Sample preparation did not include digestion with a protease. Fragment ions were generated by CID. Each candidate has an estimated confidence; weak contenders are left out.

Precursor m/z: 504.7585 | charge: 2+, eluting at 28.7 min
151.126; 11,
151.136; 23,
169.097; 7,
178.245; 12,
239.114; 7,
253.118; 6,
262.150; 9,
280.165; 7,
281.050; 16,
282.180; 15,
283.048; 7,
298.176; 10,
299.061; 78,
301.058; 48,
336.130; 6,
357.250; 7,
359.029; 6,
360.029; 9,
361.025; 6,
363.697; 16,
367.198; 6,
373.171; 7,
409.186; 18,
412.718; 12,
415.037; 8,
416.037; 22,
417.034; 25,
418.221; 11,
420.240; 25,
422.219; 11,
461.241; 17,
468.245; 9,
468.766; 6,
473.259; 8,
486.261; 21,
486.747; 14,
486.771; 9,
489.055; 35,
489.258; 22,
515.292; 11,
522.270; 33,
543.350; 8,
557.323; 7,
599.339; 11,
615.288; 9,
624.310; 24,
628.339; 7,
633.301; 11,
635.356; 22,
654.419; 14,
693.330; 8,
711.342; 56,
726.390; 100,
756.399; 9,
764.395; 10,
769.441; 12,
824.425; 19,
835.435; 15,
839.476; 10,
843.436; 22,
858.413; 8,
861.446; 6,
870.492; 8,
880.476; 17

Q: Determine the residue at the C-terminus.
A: It is phenylalanine (F).

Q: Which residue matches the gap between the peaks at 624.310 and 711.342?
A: The distance between the peaks is 87.032, which fits the residue mass of serine (S), 87.032.

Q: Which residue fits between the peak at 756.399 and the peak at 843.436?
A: The step is 87.037; serine (S) has residue mass 87.032 and matches it.

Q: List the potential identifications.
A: SPLSSRQSF
Confidence: 99%

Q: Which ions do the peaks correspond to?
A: 711.34 = y6; 624.31 = y5; 843.44 = b8; 824.43 = y7; 461.24 = y8++; 412.72 = y7++; 422.22 = b8++; 298.18 = b3; 756.40 = b7; 693.33 = y6-H2O; 628.34 = b6; 280.17 = b3-H2O; 367.20 = b4-H2O; 253.12 = y2

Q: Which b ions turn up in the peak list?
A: b3, b6, b7 and b8.

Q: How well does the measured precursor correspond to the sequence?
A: The deviation from the calculated m/z of 504.7591 is -1.2 ppm.

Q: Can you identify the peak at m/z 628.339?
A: m/z: 628.339 | Ion: b6 | Description: the first 6 residues (SPLSSR), charge 1+

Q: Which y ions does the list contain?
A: y2, y5, y6, y7 and y8.